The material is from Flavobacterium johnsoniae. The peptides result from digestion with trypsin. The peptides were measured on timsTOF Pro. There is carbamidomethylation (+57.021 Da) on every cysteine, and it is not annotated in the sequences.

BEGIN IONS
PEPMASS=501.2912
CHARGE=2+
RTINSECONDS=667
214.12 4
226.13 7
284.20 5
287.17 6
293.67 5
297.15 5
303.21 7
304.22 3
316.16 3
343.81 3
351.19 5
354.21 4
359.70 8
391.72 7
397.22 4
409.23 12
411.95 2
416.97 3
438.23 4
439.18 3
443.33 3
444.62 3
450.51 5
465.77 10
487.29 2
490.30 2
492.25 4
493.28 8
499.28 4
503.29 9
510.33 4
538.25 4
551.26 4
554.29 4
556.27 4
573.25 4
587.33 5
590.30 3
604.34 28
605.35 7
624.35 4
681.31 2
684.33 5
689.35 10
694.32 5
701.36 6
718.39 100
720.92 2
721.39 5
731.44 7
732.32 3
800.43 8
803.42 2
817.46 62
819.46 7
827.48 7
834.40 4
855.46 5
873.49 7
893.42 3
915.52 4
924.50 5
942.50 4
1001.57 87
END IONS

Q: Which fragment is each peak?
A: 214.12 is internal VN, 284.20 is b(3), 293.67 is y(5)-H2O²⁺, 303.21 is y(2), 359.70 is y(6)²⁺, 409.23 is y(7)²⁺, 465.77 is y(8)²⁺, 499.28 is b(5), 503.29 is y(4), 604.34 is y(5), 701.36 is y(6)-NH3, 718.39 is y(6), 800.43 is y(7)-NH3, 817.46 is y(7), 855.46 is b(8), 1001.57 is parent

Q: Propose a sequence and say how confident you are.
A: ALVNTAERK, probability 0.99

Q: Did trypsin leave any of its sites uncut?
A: The missed-cleavage count is 1, with no cut after R8.

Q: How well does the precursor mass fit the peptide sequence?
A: The calculated value is m/z 501.2905, and the resulting error is +1.3 ppm.